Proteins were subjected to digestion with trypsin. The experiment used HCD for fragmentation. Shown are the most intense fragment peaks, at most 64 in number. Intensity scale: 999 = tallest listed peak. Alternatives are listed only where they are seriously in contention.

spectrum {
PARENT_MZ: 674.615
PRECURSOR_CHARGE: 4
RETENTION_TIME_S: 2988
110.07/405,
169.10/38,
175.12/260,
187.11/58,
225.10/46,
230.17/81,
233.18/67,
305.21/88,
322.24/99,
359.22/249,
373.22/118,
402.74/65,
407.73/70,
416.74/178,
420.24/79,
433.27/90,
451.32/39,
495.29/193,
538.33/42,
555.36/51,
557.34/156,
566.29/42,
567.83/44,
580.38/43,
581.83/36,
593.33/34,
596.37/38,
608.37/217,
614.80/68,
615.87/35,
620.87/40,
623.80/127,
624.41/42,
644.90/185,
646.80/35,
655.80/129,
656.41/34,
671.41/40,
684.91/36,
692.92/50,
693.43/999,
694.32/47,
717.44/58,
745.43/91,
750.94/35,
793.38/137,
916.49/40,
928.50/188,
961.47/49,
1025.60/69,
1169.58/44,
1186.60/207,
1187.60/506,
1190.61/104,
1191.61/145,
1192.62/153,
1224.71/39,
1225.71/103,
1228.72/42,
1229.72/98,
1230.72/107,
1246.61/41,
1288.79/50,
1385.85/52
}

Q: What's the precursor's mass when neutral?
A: In daltons, 2694.431, from (m/z − 1.00728) × 4.

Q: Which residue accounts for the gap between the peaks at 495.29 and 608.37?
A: Subtraction gives 113.08, which matches the residue mass of leucine or isoleucine (L/I) (113.08).

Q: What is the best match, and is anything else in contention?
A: [TMTpro]-W[Trp->Kynurenin]LHSM[Oxidation]TDDPPTTK[TMTpro]PLTAR
Certainty: 0.90
Runners-up: none found

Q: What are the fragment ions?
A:
mz,ion
175.12,y1 +R
557.34,y5
596.37,y8 2+ +TTK[TMTpro]
1288.79,y9 +P
644.90,y9 2+
1385.85,y10 +P
693.43,y10 2+
750.94,y11 2+ +D
495.29,b1 +[TMTpro]-W[Trp->Kynurenin]
608.37,b2 +L
745.43,b3 +H
373.22,b3 2+
416.74,b4 2+ +S
655.80,b8 2+
684.91,y10-NH3 2+
407.73,b4-H2O 2+
1246.61,b8-CH4SO
646.80,b8-H2O 2+
580.38,a2
717.44,a3
225.10,int(HS)
110.07,imm(H)
305.21,tag ion